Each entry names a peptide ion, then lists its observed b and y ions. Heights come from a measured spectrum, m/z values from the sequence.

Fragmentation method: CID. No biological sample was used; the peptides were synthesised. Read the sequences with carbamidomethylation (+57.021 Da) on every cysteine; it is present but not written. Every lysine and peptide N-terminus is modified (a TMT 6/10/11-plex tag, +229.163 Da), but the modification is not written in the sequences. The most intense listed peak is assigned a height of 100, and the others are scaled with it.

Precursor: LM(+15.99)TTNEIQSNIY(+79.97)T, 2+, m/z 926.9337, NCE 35
343.254 9 b1
363.095 5 y2
476.179 23 y3
490.290 5 b2
590.222 14 y4
591.337 14 b3
677.254 50 y5
692.385 18 b4
805.313 41 y6
806.428 32 b5
918.397 50 y7
935.471 27 b6
1047.439 9 y8
1048.555 100 b7
1161.482 9 y9
1176.613 100 b8
1262.530 9 y10
1263.645 32 b9
1363.578 9 y11
1377.688 45 b10
1490.772 9 b11

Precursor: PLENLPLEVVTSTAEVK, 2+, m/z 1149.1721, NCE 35
376.276 12 y1
440.307 7 b2
475.344 12 y2
569.350 23 b3
604.387 8 y3
675.424 8 y4
683.393 56 b4
751.437 1 y12 2+
776.472 8 y5
796.477 66 b5
863.504 13 y6
893.529 3 b6
964.551 21 y7
1006.613 7 b7
1063.620 18 y8
1135.656 11 b8
1162.688 11 y9
1234.724 20 b9
1291.731 7 y10
1333.793 17 b10
1404.815 4 y11
1434.841 7 b11
1501.867 100 y12
1521.873 2 b12
1614.952 12 y13
1622.920 2 b13
1693.957 3 b14
1728.995 14 y14
1823.000 11 b15
1858.037 4 y15
1922.068 10 b16

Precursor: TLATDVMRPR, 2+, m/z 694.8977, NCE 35
272.172 7 y2
331.218 6 b1
387.208 1 y6 2+
444.302 6 b2
515.339 8 b3
529.792 1 y9 2+
559.313 14 y4
607.842 13 b9 2+
616.387 100 b4
658.382 49 y5
731.414 68 b5
773.409 3 y6
830.482 6 b6
874.456 5 y7
945.493 5 y8
961.523 4 b7
1058.578 4 y9
1117.624 8 b8
1214.677 3 b9

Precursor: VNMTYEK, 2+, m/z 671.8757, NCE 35
329.239 36 b1
376.276 59 y1
385.218 1 y4 2+
443.282 36 b2
505.318 27 y2
574.322 31 b3
675.370 8 b4
769.429 49 y4
838.433 16 b5
900.470 29 y5
967.476 44 b6
1014.513 100 y6

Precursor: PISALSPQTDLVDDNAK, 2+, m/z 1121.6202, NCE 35
376.276 8 y1
440.307 17 b2
447.313 5 y2
527.339 24 b3
561.356 45 y3
598.376 41 b4
676.383 37 y4
711.460 59 b5
722.878 1 y11 2+
791.410 19 y5
798.492 81 b6
890.478 10 y6
1003.562 47 y7
1023.604 7 b8
1124.651 1 b9
1219.637 9 y9
1239.678 38 b10
1347.695 3 y10
1352.762 10 b11
1444.748 100 y11
1451.831 14 b12
1531.780 55 y12
1566.858 31 b13
1644.864 18 y13
1681.885 30 b14
1715.901 9 y14
1795.927 3 b15
1802.933 14 y15
1866.965 7 b16
1916.017 1 y16

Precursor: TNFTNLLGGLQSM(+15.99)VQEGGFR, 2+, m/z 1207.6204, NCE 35
436.230 40 y4
693.331 40 y6
807.420 40 b5
920.504 80 b6
1033.588 100 b7
1090.609 40 b8
1147.631 40 b9
1154.526 40 y10
1260.715 60 b10
1381.653 60 y13
1388.774 40 b11
1494.737 20 y14

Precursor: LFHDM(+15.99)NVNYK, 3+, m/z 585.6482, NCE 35
314.194 2 b3 2+
343.254 16 b1
371.708 13 b4 2+
376.276 20 y1
445.226 16 b5 2+
490.323 5 b2
502.247 28 b6 2+
507.268 4 y6 2+
539.339 24 y2
551.781 54 b7 2+
564.781 100 y7 2+
608.803 16 b8 2+
627.382 10 b3
633.311 2 y8 2+
653.382 67 y3
690.334 8 b9 2+
706.845 1 y9 2+
742.409 6 b4
752.450 9 y4
866.493 6 y5
1013.529 7 y6

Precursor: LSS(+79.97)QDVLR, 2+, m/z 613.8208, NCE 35
175.119 8 y1
288.203 23 y2
315.682 11 y5 2+
430.286 13 b2
597.285 2 b3
630.357 100 y5
725.343 4 b4
797.355 6 y6
840.370 94 b5
884.387 9 y7
939.439 36 b6
1052.523 35 b7

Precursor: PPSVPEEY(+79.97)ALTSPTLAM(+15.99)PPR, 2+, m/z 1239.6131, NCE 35
369.224 7 y3
424.276 2 b2
511.308 22 b3
516.260 5 y4
587.297 7 y5
600.326 2 y11 2+
610.376 87 b4
635.845 1 y12 2+
700.381 4 y6
707.429 3 b5
757.360 2 y13 2+
801.429 3 y7
821.881 2 y14 2+
836.472 17 b6
886.402 2 y15 2+
898.482 29 y8
934.929 2 y16 2+
965.514 13 b7
984.463 3 y17 2+
985.514 22 y9
1027.979 3 y18 2+
1076.505 3 y19 2+
1086.561 15 y10
1199.645 100 y11
1208.544 70 b8
1270.682 7 y12
1279.581 7 b9
1392.665 14 b10
1493.713 6 b11
1513.712 7 y13
1580.745 5 b12
1642.755 4 y14
1677.797 1 b13
1771.797 13 y15
1778.845 3 b14
1868.850 72 y16
1891.929 4 b15
1962.966 7 b16
1967.918 8 y17

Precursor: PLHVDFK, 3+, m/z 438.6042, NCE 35
262.176 3 y2 2+
289.187 100 b3 2+
319.689 1 y3 2+
327.223 2 b1
338.721 32 b4 2+
369.223 7 y4 2+
376.276 19 y1
396.234 93 b5 2+
440.307 4 b2
469.768 2 b6 2+
523.344 68 y2
577.366 64 b3
638.371 91 y3
737.440 19 y4

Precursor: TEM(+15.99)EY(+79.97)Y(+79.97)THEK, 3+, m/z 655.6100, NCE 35
321.692 10 y3 2+
331.218 6 b1
372.216 5 y4 2+
376.276 54 y1
460.260 10 b2
493.731 6 y5 2+
505.318 29 y2
607.296 73 b3
615.246 100 y6 2+
642.377 16 y3
730.756 9 b8 2+
736.339 9 b4
743.425 8 y4
753.285 5 y8 2+
795.277 13 b9 2+
817.806 4 y9 2+
979.368 6 b5
986.455 3 y5
1222.398 2 b6
1323.445 1 b7

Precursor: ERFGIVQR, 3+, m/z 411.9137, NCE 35
175.119 30 y1
201.627 7 y3 2+
258.161 41 b2 2+
286.679 8 y5 2+
303.178 22 y2
331.695 7 b3 2+
359.213 17 b1
360.206 24 b4 2+
402.246 100 y3
416.748 20 b5 2+
438.264 34 y7 2+
466.282 56 b6 2+
515.314 20 b2
530.311 78 b7 2+
572.352 28 y5
719.404 21 b4
832.488 5 b5
931.556 5 b6

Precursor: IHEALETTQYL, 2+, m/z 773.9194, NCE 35
295.165 1 y2
343.254 1 b1
423.224 1 y3
461.763 8 b6 2+
480.313 2 b2
512.287 6 b7 2+
524.271 1 y4
562.811 8 b8 2+
602.796 1 y10 2+
609.356 4 b3
625.319 3 y5
626.840 73 b9 2+
680.393 5 b4
708.372 100 b10 2+
754.362 2 y6
793.477 8 b5
922.520 12 b6
1023.567 6 b7
1124.615 5 b8
1252.673 3 b9